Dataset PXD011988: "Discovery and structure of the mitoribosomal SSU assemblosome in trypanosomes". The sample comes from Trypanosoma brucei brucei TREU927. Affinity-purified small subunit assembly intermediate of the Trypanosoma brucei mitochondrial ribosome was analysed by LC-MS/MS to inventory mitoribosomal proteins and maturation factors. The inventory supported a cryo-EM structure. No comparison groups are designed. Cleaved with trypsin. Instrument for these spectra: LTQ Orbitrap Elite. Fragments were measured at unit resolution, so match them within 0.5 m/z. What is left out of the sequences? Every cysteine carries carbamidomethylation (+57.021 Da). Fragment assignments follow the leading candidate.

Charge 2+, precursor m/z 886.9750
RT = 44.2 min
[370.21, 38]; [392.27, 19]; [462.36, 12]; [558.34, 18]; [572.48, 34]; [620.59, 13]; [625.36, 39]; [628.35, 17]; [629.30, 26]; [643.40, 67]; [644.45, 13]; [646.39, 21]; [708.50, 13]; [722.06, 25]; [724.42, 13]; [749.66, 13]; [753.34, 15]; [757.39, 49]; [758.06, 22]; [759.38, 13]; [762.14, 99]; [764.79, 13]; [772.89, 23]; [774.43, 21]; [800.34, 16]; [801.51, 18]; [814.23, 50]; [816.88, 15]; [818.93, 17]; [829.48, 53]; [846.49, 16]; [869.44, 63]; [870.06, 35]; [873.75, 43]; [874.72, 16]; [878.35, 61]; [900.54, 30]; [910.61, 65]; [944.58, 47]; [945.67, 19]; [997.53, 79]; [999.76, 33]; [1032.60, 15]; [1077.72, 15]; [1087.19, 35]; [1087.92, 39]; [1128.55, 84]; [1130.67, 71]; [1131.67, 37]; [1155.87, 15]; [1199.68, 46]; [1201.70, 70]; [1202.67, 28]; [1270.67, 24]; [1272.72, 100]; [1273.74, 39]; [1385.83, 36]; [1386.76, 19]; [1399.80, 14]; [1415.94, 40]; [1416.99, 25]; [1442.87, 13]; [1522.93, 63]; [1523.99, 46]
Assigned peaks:
- 370.21: b3-H2O
- 572.48: b5
- 625.36: b6-H2O
- 629.30: y6-NH3 or b11^2
- 643.40: b6
- 644.45: b6 M+1
- 646.39: y6
- 722.06: b13^2
- 762.14: y14^2
- 774.43: y7
- 801.51: a7
- 814.23: b15^2
- 829.48: b7
- 878.35: precursor-H2O^2
- 900.54: b8
- 944.58: y9
- 945.67: y9 M+1
- 999.76: b9
- 1130.67: y10
- 1131.67: y10 M+1
- 1201.70: y11
- 1202.67: y11 M+1
- 1272.72: y12
- 1273.74: y12 M+1
- 1385.83: y13
- 1386.76: y13 M+1
- 1442.87: b13
- 1522.93: y14
- 1523.99: y14 M+1
Call: HIHLAAWAVQEADALK (prob. 99%)
Mods: none | Formula: C81H125N23O22 | Explained intensity: 56% | Bond coverage: 11 of 15 | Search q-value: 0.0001 | Source protein: Uncharacterized protein (Tb06.2N9.480, Q584Y2) | Position in protein: 240-255 | Protein's organism: Trypanosoma brucei | Precursor neutral mass: 1771.935 Da | Residues whose order the peaks leave open: H1-I2, E11-D13, A14-L15